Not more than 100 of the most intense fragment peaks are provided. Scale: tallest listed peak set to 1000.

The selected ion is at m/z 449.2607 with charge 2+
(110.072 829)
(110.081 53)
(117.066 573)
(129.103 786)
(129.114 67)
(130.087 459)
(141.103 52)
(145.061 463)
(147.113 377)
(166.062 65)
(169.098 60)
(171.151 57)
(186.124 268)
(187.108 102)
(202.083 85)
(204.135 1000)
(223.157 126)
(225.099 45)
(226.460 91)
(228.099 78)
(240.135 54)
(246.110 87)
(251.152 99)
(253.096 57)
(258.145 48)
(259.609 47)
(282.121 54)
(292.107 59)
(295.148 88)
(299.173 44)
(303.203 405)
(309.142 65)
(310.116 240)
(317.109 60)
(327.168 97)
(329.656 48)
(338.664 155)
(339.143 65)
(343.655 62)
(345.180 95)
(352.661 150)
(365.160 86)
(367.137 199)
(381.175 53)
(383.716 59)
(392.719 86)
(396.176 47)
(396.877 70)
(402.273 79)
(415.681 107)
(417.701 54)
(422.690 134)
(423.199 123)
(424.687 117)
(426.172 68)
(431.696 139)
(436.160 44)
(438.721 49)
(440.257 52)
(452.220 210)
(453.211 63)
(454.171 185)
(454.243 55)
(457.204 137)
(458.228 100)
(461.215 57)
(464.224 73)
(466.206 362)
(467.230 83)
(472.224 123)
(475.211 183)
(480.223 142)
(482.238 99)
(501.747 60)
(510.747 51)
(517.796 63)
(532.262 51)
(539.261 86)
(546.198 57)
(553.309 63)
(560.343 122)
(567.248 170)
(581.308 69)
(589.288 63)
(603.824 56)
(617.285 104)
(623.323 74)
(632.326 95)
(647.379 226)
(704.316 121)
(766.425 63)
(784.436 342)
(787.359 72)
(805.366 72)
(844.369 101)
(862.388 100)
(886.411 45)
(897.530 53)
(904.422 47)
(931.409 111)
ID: IHSGTVVGK - confident
Modified residues: none
Calculated mass: 896.5080 Da
Explained intensity: 43%
Bond coverage: 7 of 8
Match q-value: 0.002
Precursor neutral mass: 896.507 Da
Peptide ends: one end was not made by the enzyme
Ions assigned: {"204.135": "y2", "110.072": "immonium H", "129.103": "y1-H2O", "130.087": "y1-NH3", "303.203": "y3", "147.113": "y1", "784.436": "y8", "186.124": "y2-H2O", "647.379": "y7", "223.157": "a2", "560.343": "y6", "187.108": "y2-NH3", "251.152": "b2", "345.180": "internal-SGTV", "246.110": "internal-SGT", "392.719": "y8++", "402.273": "y4", "228.099": "internal-SGT-H2O", "766.425": "y8-H2O", "383.716": "y8-H2O++", "282.121": "internal-HSG", "240.135": "internal-GTV-H2O", "440.257": "p-H2O++", "258.145": "internal-GTV"}

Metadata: Proteolysis was carried out with trypsin. Fragmentation mode: HCD.